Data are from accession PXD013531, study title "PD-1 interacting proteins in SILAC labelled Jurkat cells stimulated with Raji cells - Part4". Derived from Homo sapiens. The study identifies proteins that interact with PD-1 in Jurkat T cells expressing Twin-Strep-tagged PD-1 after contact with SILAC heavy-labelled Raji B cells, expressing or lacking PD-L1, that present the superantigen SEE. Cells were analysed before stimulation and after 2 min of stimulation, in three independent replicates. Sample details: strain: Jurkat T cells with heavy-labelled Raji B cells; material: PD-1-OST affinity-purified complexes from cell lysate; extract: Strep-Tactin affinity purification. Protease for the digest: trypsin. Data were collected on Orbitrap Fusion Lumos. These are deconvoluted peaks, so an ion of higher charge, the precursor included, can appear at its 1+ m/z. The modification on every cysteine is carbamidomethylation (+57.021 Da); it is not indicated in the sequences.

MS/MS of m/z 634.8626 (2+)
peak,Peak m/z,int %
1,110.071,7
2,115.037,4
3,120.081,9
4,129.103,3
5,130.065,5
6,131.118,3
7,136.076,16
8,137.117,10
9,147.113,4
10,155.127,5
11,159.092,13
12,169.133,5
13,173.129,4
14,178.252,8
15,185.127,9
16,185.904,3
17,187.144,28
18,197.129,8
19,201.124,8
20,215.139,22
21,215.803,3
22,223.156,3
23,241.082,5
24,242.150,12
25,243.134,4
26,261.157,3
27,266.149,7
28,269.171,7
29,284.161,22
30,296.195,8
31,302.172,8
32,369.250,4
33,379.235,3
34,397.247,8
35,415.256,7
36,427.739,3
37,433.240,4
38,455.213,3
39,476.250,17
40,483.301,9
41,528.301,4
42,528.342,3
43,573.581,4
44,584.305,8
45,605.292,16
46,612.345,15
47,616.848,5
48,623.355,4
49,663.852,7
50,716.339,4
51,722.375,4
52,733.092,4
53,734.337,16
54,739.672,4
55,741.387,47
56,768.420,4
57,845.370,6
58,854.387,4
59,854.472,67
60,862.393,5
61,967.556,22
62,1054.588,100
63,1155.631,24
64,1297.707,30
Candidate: LTSLLEETLNK(+8)
Match probability: 0.99
Other candidates: none
PTMs: a heavy SILAC label on K11 | Molecular formula: C49[13C]6H97N11[15N]2O20 | Mass error: -0.7 ppm | Intensity explained: 60% | Cleavages seen: 9 of 10 | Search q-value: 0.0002 | Taxon: Homo sapiens | Residues whose order the peaks leave open: T8-L9
Matched peaks: y1-H2O 137.117, y1 155.127, int. SL-CO 173.129, a2 187.144, b2-H2O 197.129, int. SL 201.124, b2 215.139, int. LE 243.134, y2 269.171, b3-H2O 284.161, b3 302.172, b4-H2O 397.247, b4 415.256, y7 2+ 427.739, y4 483.301, b5 528.342, y5 612.345, y6 741.387, b7-H2O 768.420, y7 854.472, y8 967.556, y9 1054.588, y10 1155.631